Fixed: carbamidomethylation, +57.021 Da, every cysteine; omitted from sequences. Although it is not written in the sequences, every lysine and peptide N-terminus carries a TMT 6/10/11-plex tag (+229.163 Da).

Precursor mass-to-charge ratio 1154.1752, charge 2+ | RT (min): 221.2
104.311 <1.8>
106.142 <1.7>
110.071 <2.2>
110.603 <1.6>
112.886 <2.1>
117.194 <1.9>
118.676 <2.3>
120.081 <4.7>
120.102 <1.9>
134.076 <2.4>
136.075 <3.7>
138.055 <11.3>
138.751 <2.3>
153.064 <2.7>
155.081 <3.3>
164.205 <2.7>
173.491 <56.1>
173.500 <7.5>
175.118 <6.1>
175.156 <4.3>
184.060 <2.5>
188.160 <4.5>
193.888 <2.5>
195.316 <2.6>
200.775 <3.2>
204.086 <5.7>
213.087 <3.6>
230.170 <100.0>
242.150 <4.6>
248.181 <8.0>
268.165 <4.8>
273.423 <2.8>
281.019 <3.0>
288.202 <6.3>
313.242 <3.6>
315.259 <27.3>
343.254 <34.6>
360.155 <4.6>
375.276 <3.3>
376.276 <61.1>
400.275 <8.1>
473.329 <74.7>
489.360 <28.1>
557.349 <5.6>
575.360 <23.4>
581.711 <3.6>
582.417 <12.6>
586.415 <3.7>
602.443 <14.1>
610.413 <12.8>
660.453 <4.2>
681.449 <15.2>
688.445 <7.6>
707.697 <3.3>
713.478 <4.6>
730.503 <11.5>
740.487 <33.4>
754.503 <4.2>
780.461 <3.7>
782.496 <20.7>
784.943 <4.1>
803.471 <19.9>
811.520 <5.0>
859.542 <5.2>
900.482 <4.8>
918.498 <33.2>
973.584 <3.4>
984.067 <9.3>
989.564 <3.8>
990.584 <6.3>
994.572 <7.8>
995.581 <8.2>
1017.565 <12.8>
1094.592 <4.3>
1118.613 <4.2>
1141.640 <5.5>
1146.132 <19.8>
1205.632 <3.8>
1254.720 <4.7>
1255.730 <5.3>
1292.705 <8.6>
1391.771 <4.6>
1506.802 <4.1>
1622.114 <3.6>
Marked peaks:
mz,ion
376.276,y1
473.329,y2
586.415,y3
740.487,y5
811.520,y6
343.254,b1
400.275,b2
610.413,b4
681.449,b5
782.496,b6
994.572,b8
1141.640,b9
1254.720,b10
315.259,a1
582.417,a4
754.503,a6
268.165,int(GPI)
360.155,int(PDF)
120.081,imm. F
230.170,tag ion
995.581,b8 13C
1255.730,b10 13C
Peptide candidates:
- IGPIATPDFIQNAPGLPK | 99%
Mods: only the fixed ones
Theoretical neutral mass: 2306.3404 Da
Mass error: -2.0 ppm
Backbone bonds with an ion: 13 of 17
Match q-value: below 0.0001
Measured neutral mass: 2306.336 Da
Order not fixed by the main ion series: P3-I4, P7-D8, Q11-N12, P14-G15

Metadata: Biological source: Sus scrofa domesticus. Cleavage enzyme: trypsin. Instrument: Orbitrap Fusion; fragmentation: HCD.